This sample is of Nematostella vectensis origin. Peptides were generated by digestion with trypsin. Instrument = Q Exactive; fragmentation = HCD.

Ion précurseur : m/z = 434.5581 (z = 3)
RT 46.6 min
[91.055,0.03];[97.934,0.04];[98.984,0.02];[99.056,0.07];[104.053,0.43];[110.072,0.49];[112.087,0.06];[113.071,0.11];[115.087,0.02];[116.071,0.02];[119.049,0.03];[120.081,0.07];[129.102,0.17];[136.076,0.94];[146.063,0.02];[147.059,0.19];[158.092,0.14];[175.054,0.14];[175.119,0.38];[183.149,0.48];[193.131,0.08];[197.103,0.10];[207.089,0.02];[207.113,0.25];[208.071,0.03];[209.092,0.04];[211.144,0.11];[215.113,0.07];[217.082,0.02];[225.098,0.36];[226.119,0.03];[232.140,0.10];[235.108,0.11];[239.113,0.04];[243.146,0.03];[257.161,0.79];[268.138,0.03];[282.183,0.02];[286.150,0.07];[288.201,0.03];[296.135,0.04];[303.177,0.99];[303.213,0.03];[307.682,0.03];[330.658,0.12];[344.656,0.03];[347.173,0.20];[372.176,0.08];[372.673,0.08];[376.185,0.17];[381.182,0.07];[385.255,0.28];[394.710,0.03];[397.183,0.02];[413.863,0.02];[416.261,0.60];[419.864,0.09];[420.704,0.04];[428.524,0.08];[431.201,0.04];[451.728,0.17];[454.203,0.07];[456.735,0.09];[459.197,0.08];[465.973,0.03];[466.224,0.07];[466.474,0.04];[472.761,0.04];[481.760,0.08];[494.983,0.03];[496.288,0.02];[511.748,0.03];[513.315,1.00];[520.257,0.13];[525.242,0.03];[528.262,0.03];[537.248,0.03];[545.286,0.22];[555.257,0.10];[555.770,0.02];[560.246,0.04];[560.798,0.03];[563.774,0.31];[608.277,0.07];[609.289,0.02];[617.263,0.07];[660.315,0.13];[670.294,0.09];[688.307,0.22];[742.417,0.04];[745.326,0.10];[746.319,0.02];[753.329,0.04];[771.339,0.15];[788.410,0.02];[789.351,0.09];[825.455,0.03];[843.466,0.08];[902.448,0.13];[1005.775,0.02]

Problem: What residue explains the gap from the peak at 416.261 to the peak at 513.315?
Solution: For a gap of 97.054, the match is proline (P), with residue mass 97.053.

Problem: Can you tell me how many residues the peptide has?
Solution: The peptide is 13 residues long.

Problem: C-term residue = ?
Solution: Residue: arginine (R).

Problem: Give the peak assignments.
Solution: 175.119 [y1 +R], 232.140 [y2 +G], 303.177 [y3 +A], 416.261 [y4 +I], 513.315 [y5 +P], 257.161 [y5++], 307.682 [y6++ +T], 742.417 [y8 +GA], 843.466 [y9 +T], 235.108 [b2 +YA], 459.197 [b4 +SH], 560.246 [b5 +T], 617.263 [b6 +G], 688.307 [b7 +A], 344.656 [b7++], 789.351 [b8 +T], 158.092 [y1-NH3], 215.113 [y2-NH3], 286.150 [y3-NH3], 496.288 [y5-NH3], 825.455 [y9-H2O], 481.760 [y10-H2O++], 560.798 [y12-H2O++], 670.294 [b7-H2O], 771.339 [b8-H2O], 207.113 [a2], 431.201 [a4], 183.149 [PI-CO internal], 197.103 [SH-CO internal], 207.089 [SH-H2O internal], 211.144 [PI internal], 225.098 [SH internal], 239.113 [HT internal], 282.183 [PIA internal], 296.135 [ASH internal], 397.183 [ASHT internal], 110.072 [H immonium], 112.087 [R-NH3 immonium], 136.076 [Y immonium]

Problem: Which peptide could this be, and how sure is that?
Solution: {"YASHTGATPIAGR": "99%"}